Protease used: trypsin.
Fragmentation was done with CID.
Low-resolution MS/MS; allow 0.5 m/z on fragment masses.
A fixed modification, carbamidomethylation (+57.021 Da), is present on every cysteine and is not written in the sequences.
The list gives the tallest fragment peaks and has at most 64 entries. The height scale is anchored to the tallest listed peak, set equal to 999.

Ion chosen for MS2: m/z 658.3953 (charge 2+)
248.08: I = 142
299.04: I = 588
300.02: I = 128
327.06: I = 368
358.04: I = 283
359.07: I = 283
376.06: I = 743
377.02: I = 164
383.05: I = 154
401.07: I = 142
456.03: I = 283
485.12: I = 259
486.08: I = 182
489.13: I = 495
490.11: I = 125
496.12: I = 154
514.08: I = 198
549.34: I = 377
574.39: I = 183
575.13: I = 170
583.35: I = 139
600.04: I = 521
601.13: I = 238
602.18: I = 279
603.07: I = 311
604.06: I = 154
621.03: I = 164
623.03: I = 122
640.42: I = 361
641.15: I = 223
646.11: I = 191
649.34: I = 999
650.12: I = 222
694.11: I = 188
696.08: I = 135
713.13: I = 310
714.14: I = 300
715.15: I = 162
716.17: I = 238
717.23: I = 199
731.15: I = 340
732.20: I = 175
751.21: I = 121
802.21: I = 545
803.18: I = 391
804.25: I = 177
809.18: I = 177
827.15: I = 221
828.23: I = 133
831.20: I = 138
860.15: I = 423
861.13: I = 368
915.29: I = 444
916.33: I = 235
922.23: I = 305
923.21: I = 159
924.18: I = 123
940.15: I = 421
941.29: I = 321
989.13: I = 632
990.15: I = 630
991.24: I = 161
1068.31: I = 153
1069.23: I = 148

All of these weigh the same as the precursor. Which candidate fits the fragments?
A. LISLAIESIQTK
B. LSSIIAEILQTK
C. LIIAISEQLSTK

(B)

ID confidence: 99%
Peaks accounted for:
376.06: y3+
377.02: y3+ iso1
383.05: b4-H2O+
401.07: b4+
489.13: y4+
490.11: y4+ iso1
496.12: b5-H2O+
514.08: b5+
602.18: y5+
649.34: parent-H2O++
696.08: b7-H2O+
731.15: y6+
732.20: y6+ iso1
802.21: y7+
809.18: b8-H2O+
827.15: b8+
828.23: b8+ iso1
915.29: y8+
916.33: y8+ iso1
1068.31: b10+